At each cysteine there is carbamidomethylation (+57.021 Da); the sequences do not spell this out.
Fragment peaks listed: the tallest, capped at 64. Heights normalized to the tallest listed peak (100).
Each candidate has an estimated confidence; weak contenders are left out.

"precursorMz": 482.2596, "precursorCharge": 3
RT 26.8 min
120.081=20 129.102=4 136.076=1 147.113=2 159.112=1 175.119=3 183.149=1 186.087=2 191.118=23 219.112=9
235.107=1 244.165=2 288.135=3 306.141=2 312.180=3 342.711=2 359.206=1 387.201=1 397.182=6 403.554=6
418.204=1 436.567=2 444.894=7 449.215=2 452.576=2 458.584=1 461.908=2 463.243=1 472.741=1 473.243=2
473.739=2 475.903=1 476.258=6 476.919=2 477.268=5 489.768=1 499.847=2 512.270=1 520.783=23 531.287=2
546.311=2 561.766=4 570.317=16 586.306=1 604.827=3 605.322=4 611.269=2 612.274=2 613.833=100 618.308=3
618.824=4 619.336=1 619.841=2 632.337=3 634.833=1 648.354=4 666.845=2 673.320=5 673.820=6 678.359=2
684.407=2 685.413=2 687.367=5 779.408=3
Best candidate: AFSVSGSLRVHER [firm]
Chemical formula: C62H101N21O19
Calculated mass: 1443.7583 Da
Matched intensity: 68%
Order taken from the database: G6-E12
Marked peaks:
120.081=20(imm. F) 129.102=4(?) 136.076=1(?) 147.113=2(?) 159.112=1(?) 175.119=3(y1) 183.149=1(?) 186.087=2(?) 191.118=23(a2) 219.112=9(b2)
235.107=1(int(FS)) 244.165=2(?) 288.135=3(b3-H2O) 306.141=2(b3) 312.180=3(?) 342.711=2(?) 359.206=1(?) 387.201=1(b4-H2O) 397.182=6(?) 403.554=6(?)
418.204=1(?) 436.567=2(?) 444.894=7(?) 449.215=2(?) 452.576=2(?) 458.584=1(y12^3) 461.908=2(?) 463.243=1(?) 472.741=1(?) 473.243=2(?)
473.739=2(?) 475.903=1(?) 476.258=6(precursor-H2O^3) 476.919=2(?) 477.268=5(y8^2) 489.768=1(?) 499.847=2(?) 512.270=1(y9-NH3^2) 520.783=23(y9^2) 531.287=2(?)
546.311=2(?) 561.766=4(?) 570.317=16(y10^2) 586.306=1(?) 604.827=3(y11-H2O^2) 605.322=4(y11-NH3^2) 611.269=2(?) 612.274=2(?) 613.833=100(y11^2) 618.308=3(?)
618.824=4(?) 619.336=1(?) 619.841=2(?) 632.337=3(?) 634.833=1(?) 648.354=4(?) 666.845=2(?) 673.320=5(?) 673.820=6(?) 678.359=2(y12-H2O^2)
684.407=2(?) 685.413=2(?) 687.367=5(y12^2) 779.408=3(?)

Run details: Sample details: run type: standard. Fragmentation was done with HCD. Origin: chemical peptide synthesis.